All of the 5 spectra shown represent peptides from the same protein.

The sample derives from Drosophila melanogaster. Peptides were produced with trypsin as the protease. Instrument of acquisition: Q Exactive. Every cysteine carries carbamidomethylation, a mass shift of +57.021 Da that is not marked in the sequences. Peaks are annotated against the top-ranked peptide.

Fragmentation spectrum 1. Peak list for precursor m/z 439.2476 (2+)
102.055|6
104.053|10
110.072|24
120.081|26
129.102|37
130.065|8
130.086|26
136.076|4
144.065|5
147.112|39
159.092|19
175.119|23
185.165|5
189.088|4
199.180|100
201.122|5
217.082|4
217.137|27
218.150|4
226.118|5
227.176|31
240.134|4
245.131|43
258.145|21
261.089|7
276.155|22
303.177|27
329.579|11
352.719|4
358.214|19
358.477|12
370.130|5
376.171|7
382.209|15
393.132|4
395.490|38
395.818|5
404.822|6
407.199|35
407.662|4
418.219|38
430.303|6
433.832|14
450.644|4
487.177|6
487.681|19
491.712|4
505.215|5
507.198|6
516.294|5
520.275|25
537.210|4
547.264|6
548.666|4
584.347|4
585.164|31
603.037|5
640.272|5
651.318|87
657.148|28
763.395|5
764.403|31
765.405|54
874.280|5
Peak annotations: y_1 +K at 147.11, y_2 +E at 276.16, y_3 +M at 407.20, y_4 +L at 520.28, y_5 +M at 651.32, y_6 +L at 764.40, b_2 +IL at 227.18, b_3 +M at 358.21, y_1-H2O at 129.10, y_1-NH3 at 130.09, y_2-H2O at 258.15, a_2 at 199.18, LM-CO internal at 217.14, LM internal at 245.13, ME internal at 261.09, MLM internal at 376.17, MLME internal at 505.22, immonium E at 102.06, immonium M at 104.05
Rank 1: ILMLMEK (prob. 0.99)

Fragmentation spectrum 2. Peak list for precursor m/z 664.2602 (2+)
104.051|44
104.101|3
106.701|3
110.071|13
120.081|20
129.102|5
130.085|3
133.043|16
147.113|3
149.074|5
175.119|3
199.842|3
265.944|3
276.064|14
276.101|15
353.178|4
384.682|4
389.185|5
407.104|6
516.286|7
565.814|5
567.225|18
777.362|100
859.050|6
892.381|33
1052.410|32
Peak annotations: y_1 +K at 147.11, y_4 +CEM at 567.23, y_6 +PL at 777.36, y_6++ at 389.19, y_7 +D at 892.38, y_8 +C at 1052.41, b_3 +SGM at 276.10, y_1-H2O at 129.10, y_1-NH3 at 130.09, CD internal at 276.06, MCD internal at 407.10, immonium M at 104.05, immonium C(cam) at 133.04
Rank 1: SGMCDPLCEMK (prob. 0.99)

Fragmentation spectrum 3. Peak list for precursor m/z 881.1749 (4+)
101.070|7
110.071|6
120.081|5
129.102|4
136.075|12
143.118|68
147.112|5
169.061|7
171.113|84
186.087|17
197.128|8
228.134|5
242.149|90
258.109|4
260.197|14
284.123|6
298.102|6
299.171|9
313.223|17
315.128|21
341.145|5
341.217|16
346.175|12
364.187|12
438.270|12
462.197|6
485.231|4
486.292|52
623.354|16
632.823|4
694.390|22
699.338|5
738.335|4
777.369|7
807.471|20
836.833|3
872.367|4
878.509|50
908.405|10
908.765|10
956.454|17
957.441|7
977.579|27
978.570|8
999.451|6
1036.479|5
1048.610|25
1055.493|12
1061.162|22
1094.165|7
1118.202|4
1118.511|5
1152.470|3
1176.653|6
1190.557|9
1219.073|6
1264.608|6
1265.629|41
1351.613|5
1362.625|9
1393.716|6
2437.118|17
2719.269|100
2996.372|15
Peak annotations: y_1 +K at 147.11, y_2 +L at 260.20, y_4 +PE at 486.29, y_5 +H at 623.35, y_6 +A at 694.39, y_7 +L at 807.47, y_8 +A at 878.51, y_9 +V at 977.58, y_10 +A at 1048.61, y_11 +Q at 1176.65, y_13 +GC at 1393.72, y_14++ +C at 777.37, y_17++ +TQE at 956.45, y_22++ at 1190.56, y_23 +G at 2437.12, y_23++ at 1219.07, y_28 at 2996.37, y_28+++ at 999.45, y_30+++ +GQ at 1061.16, y_31+++ +V at 1094.17, b_2 +AV at 171.11, b_3 +A at 242.15, b_4 +V at 341.22, y_1-H2O at 129.10, y_26-H2O++ at 1351.61, a_2 at 143.12, a_4 at 313.22, GQ internal at 186.09, AVG internal at 228.13, QE internal at 258.11, PGE internal at 284.12, QAV internal at 299.17, GQE internal at 315.13, PGEG internal at 341.15, GQEF internal at 462.20, immonium Q at 101.07, immonium H at 110.07, immonium F at 120.08
Rank 1: AVAVGQEFPGEGPGKDATQECGCQAVALAHPELK (prob. 0.99)

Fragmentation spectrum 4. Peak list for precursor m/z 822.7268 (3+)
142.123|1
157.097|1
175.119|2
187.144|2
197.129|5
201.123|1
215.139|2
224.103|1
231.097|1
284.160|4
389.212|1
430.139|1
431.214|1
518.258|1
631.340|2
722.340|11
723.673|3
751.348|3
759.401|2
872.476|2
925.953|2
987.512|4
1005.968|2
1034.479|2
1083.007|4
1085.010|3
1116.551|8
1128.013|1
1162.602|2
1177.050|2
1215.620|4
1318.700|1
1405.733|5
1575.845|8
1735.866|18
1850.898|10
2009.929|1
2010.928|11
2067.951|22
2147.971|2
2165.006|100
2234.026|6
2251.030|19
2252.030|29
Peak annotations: y_1 +R at 175.12, y_9 at 1162.60, y_10 +R at 1318.70, y_11 +S at 1405.73, y_13 +GI at 1575.85, y_14 +C at 1735.87, y_15 +D at 1850.90, y_15++ at 925.95, y_16 +C at 2010.93, y_16++ at 1005.97, y_17 +G at 2067.95, y_17++ at 1034.48, y_18 +P at 2165.01, y_18++ at 1083.01, y_18+++ at 722.34, y_19 +S at 2252.03, y_19+++ at 751.35, y_20++ +T at 1177.05, b_2 +LT at 215.14, y_18-NH3 at 2147.97, y_19-H2O at 2234.03, b_2-H2O at 197.13, b_3-H2O at 284.16, a_2 at 187.14, PGCD internal at 430.14
Rank 1: LTSPGCDCGISRPCLTQQLFR (prob. 0.99)
Probable second peptide in the scan: LSTEVEDLQLEVDR (2+), giving b_2 at 201.12, y_3 at 389.21, b_4 at 431.21, y_4 at 518.26, y_5 at 631.34, y_6 at 759.40, y_8 at 987.51, y_9 at 1116.55, y_10 at 1215.62

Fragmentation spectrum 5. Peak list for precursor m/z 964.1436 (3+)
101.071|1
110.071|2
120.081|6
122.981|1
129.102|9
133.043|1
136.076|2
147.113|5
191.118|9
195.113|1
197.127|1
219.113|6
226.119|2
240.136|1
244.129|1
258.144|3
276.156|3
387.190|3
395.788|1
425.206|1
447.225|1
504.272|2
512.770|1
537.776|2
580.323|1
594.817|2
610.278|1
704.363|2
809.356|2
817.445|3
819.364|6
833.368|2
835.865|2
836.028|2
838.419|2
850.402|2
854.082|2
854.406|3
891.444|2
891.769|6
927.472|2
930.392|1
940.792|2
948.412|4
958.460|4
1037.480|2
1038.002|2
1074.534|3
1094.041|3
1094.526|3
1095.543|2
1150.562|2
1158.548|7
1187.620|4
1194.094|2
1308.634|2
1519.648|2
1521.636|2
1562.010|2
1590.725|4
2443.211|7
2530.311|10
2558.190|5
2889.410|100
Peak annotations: y_1 +K at 147.11, y_2 +E at 276.16, y_4 +VE at 504.27, y_7 +GEE at 819.36, y_8 +E at 948.41, y_13 at 1519.65, y_14 +A at 1590.73, y_18++ at 1037.48, y_19++ +L at 1094.04, y_20++ +E at 1158.55, y_23+++ +IDK at 891.44, b_2 +AF at 219.11, b_4 +ID at 447.23, b_6 +KE at 704.36, b_7 +L at 817.45, b_9 +QE at 1074.53, b_9++ at 537.78, b_10 +I at 1187.62, b_21++ at 1194.09, y_1-H2O at 129.10, y_2-H2O at 258.14, y_3-H2O at 387.19, y_8-H2O at 930.39, a_2 at 191.12, precursor-NH3+++ at 958.46, immonium Q at 101.07, immonium F at 120.08
Rank 1: AFIDKELQEILAEEANKEGEEVEEK (prob. 0.99)

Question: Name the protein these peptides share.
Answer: PFTAIRE-interacting factor 1B (Pif1B, Q8WTI7).

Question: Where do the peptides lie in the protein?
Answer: ILMLMEK (471-477), LTSPGCDCGISRPCLTQQLFR (478-498), AFIDKELQEILAEEANKEGEEVEEK (665-689), SGMCDPLCEMK (861-871), AVAVGQEFPGEGPGKDATQECGCQAVALAHPELK (980-1013).

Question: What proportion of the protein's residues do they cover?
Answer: The protein has 1041 residues and they cover 98 of them (9%).